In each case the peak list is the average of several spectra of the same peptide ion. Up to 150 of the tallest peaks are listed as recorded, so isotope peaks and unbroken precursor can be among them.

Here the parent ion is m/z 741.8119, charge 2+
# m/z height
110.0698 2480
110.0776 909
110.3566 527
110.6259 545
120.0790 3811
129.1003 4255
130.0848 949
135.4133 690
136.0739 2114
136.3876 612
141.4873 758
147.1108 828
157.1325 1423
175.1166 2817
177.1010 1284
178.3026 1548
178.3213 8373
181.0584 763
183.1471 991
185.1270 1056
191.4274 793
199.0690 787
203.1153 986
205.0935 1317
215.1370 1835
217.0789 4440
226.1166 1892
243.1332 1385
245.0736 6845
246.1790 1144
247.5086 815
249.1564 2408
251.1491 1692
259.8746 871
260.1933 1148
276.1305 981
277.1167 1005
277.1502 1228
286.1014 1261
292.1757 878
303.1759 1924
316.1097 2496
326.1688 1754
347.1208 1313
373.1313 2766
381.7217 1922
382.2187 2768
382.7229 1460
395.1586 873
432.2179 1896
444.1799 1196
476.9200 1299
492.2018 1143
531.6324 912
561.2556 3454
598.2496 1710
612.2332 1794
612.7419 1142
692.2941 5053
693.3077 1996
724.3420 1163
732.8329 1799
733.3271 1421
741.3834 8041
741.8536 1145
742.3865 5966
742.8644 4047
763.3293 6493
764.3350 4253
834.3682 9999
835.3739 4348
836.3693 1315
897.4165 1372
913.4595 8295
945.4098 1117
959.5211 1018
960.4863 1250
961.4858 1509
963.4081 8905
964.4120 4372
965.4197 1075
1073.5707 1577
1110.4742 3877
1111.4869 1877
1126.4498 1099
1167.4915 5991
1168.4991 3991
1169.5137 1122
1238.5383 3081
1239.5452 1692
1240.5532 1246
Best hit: DEAGFEAAMEEQR
Match confidence: 0.99
Mods: none | Theoretical neutral mass: 1481.6093 Da | Matched intensity: 49% | From protein: Alanine--tRNA ligase (alaS, P00957) | Protein positions: 421-433 | Species: Escherichia coli | Order not fixed by the main ion series: D1-E2
What each peak is: 834.3682 -> y7, 963.4081 -> y8, 245.0736 -> b2, 763.3293 -> y6, 1167.4915 -> y10, 692.2941 -> y5, 217.0789 -> a2, 964.4120 -> y8 isotope, 835.3739 -> y7 isotope, 764.3350 -> y6 isotope, 1168.4991 -> y10 isotope, 1110.4742 -> y9, 120.0790 -> F immonium, 561.2556 -> y4, 1238.5383 -> y11, 175.1166 -> y1, 373.1313 -> b4, 316.1097 -> b3, 693.3077 -> y5 isotope, 303.1759 -> y2, 432.2179 -> y3, 1111.4869 -> y9 isotope, 1239.5452 -> y11 isotope, 205.0935 -> internal GF, 836.3693 -> y7 2nd isotope, 177.1010 -> internal GF-CO, 1240.5532 -> y11 2nd isotope, 1169.5137 -> y10 2nd isotope, 965.4197 -> y8 2nd isotope, 277.1167 -> internal FE, 276.1305 -> internal AGF

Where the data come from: Source organism: Escherichia coli. Ion dissociation was performed by HCD.